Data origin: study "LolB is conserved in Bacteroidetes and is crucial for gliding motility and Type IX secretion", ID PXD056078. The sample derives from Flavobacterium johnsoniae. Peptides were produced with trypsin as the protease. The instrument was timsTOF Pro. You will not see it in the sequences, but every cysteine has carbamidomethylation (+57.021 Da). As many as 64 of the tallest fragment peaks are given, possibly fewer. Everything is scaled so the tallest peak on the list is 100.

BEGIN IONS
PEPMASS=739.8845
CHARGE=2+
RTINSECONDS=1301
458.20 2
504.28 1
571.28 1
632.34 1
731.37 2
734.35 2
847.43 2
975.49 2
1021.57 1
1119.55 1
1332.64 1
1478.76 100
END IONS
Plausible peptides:
1) RDADLYIQSGNVK [possible]
2) RDADIYIQSGNVK [possible]
Mass alone cannot separate the I and L versions.
Explained peaks (best match): 1478.76 prec; 975.49 b8; 734.35 b6; 847.43 b7; 731.37 prec-NH3²⁺; 458.20 b4; 632.34 y6; 504.28 y5; 571.28 b5; 1332.64 b12; 1119.55 b10; 1021.57 y9